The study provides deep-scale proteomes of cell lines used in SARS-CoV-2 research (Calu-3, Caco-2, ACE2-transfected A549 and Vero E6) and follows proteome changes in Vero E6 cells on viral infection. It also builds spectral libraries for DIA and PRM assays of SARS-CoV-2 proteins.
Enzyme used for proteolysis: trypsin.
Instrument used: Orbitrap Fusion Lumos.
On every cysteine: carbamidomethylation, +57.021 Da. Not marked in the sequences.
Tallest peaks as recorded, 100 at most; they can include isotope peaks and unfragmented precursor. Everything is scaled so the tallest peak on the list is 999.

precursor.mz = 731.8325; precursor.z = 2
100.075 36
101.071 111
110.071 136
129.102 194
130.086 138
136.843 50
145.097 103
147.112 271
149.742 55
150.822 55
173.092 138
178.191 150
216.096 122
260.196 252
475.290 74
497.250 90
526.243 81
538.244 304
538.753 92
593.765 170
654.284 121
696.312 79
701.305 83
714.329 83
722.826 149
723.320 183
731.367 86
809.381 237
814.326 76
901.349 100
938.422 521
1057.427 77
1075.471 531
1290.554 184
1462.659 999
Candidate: ATSQHECSSSQLK 99%
Modifications: only the fixed ones
Molecular formula: C57H95N19O24S
Precursor error: -0.9 ppm
Matched intensity: 80%
Bond coverage: 9 of 12
Neutral mass: 1461.650 Da
Matched peaks: 147.112 [y1], 260.196 [y2], 475.290 [y4], 809.381 [y7], 938.422 [y8], 1075.471 [y9], 538.244 [y9²⁺], 696.312 [y12²⁺], 173.092 [b2], 654.284 [b6], 901.349 [b8], 129.102 [y1-H2O], 130.086 [y1-NH3], 593.765 [y10-NH3²⁺], 145.097 [a2], 722.826 [precursor-H2O²⁺], 723.320 [precursor-NH3²⁺], 1462.659 [precursor], 216.096 [int. SQ], 101.071 [Imm-Q], 110.071 [Imm-H]